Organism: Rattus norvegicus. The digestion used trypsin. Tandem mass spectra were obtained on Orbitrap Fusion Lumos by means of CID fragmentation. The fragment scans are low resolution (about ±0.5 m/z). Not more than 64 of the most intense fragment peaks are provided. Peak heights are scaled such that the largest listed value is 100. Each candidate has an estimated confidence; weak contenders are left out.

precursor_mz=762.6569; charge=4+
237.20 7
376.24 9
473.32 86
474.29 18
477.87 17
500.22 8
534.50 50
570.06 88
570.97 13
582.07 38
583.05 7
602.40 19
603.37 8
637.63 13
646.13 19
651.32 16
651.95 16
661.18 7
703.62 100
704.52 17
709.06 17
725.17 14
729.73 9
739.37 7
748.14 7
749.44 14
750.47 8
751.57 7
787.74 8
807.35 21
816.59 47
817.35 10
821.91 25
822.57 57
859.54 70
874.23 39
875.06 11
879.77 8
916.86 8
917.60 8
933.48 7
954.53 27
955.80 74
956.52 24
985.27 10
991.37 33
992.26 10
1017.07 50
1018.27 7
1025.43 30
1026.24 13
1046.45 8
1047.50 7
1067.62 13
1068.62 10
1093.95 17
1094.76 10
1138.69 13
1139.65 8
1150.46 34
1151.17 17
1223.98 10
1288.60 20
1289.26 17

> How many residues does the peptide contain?
21 residues.

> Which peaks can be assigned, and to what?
{"376.24": "y1", "473.32": "y2", "237.20": "y2^2", "602.40": "y3", "749.44": "y4", "500.22": "y6^2", "582.07": "y7^2", "646.13": "y8^2", "703.62": "y9^2", "816.59": "y11^2", "874.23": "y12^2", "955.80": "y13^2", "637.63": "y13^3", "991.37": "y14^2", "661.18": "y14^3", "807.35": "b5", "954.53": "b6", "1067.62": "b7", "534.50": "b7^2", "1138.69": "b8", "570.06": "b8^2", "709.06": "b10^2", "821.91": "b12^2", "879.77": "b13^2", "1025.43": "b15^2", "1093.95": "b16^2", "1150.46": "b17^2", "1223.98": "b18^2", "1288.60": "b19^2", "474.29": "y2 M+1", "603.37": "y3 M+1", "750.47": "y4 M+1", "1068.62": "b7 M+1", "1139.65": "b8 M+1"}

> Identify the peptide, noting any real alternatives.
1. (+229.16)-VTYVDFLAYDILDQYHIFEPK(+229.16) | 0.99

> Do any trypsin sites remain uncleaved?
No missed sites.

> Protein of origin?
Glutathione S-transferase Mu 1 (Gstm1, P04905), residues 153 to 173; it is shared, with other genes numbering 3.

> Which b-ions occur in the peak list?
b5, b6, b7, b8, b10, b12, b13, b15, b16, b17, b18 and b19.

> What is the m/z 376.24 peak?
The peak at m/z 376.24 is y1: the last residue (K), charge 1+.